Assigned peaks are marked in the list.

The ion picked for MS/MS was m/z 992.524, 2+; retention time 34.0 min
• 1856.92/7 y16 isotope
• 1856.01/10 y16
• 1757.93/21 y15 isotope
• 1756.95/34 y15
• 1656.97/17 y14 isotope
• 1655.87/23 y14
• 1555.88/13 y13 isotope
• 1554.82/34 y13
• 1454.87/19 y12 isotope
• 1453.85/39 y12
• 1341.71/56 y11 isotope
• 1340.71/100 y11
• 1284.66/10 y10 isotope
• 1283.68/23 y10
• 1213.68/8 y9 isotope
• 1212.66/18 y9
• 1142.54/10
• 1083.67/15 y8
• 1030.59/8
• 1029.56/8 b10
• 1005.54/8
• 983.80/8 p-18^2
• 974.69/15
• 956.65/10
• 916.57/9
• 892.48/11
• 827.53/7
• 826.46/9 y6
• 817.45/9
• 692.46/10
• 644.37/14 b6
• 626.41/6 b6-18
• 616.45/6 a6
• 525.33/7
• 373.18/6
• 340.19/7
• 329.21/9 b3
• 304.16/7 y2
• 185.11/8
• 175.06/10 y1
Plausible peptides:
* KVTTTIGAEQEYFLVER: confident
Monoisotopic mass: 1983.0313 Da | Bonds covered: 13 of 16

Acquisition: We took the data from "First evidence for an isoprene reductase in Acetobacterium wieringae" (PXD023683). Experimental condition: organism: enrichment culture (Acetobacterium wieringae and Comamonas sp.); material: cells; medium: H2/bicarbonate minimal medium; treatment: isoprene; time: 10 days. Cleaved with trypsin. The mass spectrometer used was Orbitrap Fusion Lumos, with HCD as the fragmentation method. Fragment tolerance: 0.5 m/z.